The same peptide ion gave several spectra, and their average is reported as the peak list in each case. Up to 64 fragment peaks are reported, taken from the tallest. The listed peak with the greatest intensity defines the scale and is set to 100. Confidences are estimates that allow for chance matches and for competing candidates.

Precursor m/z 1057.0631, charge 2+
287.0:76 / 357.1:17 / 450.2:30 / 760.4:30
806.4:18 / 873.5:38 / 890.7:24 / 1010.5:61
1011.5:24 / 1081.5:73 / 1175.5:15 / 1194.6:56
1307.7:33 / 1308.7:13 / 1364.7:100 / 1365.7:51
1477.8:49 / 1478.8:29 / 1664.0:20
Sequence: TNAYWLGLLAHLQSSSVPR, 99%
Calculated monoisotopic mass: 2112.1116 Da
Assigned peaks:
287.0:76 b3 / 357.1:17 unassigned / 450.2:30 b4 / 760.4:30 y7
806.4:18 b7 / 873.5:38 y8 / 890.7:24 unassigned / 1010.5:61 y9
1011.5:24 y9 13C / 1081.5:73 y10 / 1175.5:15 unassigned / 1194.6:56 y11
1307.7:33 y12 / 1308.7:13 y12 13C / 1364.7:100 y13 / 1365.7:51 y13 13C
1477.8:49 y14 / 1478.8:29 y14 13C / 1664.0:20 y15

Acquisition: Source organism: Zea mays. Precursor fragmentation: HCD. Fragment tolerance: 0.5 m/z.